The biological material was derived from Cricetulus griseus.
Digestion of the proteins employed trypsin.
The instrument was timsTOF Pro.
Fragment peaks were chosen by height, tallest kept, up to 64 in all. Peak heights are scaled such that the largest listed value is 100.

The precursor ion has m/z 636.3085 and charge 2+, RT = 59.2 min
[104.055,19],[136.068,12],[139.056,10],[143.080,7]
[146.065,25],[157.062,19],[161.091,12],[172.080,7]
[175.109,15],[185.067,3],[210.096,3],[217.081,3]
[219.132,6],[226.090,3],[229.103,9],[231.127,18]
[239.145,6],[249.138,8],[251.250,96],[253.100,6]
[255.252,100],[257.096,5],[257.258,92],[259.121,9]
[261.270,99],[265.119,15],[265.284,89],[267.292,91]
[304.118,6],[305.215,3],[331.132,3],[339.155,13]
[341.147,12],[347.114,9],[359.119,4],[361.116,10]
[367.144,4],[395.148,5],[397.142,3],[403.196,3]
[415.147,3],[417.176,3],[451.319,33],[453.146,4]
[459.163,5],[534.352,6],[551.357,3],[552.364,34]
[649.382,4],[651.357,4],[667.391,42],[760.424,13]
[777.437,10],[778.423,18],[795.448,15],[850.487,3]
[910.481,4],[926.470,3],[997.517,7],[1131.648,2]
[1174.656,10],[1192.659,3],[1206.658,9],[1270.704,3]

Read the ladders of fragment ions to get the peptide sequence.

Charge 2+ and m/z 636.3085 put the neutral mass of the precursor at 1270.602 Da.

Start at 19.018 (water plus a proton) and follow the y series from the C-terminus:
y1 451.319: +432.301 = K(+304.21)
y2 552.364: +101.045 = T
y3 667.391: +115.027 = D
y4 795.448: +128.057 = Q
y5 910.481: +115.033 = D
y6 997.517: +87.036 = S
Step from the final y ion to the whole peptide (MH+): 274.09 = a gap that fits C(+57.02) + N (order open)

That gives [gap 274.09]SDQDTK[TMTpro]; these steps do not settle the rest.

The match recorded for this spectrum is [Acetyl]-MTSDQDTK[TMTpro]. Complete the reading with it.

[Acetyl]-MT weighs 274.099, for the gap of 274.09.
Total: 1270.604 Da calculated, 1270.602 Da from the precursor.

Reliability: 0.99
Annotation:
451.319: y1+
552.364: y2+
667.391: y3+
795.448: y4+
910.481: y5+
997.517: y6+
534.352: y2-H2O+
649.382: y3-H2O+
777.437: y4-H2O+
778.423: y4-NH3+
257.096: b2-H2O+
146.065: a1+
359.119: internal DQD
104.055: imm. M
305.215: intact tag